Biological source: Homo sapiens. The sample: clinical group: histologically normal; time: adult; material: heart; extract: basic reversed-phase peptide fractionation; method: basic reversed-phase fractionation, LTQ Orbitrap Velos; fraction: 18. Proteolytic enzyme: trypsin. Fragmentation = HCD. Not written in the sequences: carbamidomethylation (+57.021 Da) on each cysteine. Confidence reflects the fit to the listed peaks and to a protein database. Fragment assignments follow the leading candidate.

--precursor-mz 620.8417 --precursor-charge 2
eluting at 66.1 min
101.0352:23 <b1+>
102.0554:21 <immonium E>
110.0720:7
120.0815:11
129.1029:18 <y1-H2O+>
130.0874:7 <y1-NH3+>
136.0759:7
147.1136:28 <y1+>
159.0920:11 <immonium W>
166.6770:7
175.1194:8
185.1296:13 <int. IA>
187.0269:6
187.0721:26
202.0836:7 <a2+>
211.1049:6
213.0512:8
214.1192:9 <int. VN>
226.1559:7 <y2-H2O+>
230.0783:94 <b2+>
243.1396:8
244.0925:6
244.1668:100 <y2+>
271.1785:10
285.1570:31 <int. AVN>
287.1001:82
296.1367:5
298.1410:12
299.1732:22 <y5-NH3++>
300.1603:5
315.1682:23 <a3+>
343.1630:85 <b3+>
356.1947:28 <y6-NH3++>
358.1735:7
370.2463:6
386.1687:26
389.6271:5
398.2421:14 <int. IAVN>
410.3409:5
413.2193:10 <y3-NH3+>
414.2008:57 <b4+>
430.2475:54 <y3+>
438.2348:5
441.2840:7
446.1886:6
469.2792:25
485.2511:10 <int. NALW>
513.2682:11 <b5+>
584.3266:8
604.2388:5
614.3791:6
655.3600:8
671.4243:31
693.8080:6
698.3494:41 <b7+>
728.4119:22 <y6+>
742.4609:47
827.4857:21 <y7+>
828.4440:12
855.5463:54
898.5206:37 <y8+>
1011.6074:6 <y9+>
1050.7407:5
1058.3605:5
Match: (carb)-GEIAVNALWPK
Confidence: almost certain, 99%
Competing matches: -
Modifications: carbamylation on the N-terminus
Mass error: +6.2 ppm
Matched intensity: 62%
Protein match: Hydroxysteroid dehydrogenase-like protein 2 (HSDL2, Q6YN16)
Position in protein: 188-198
Protein's organism: Homo sapiens
Measured neutral mass: 1239.669 Da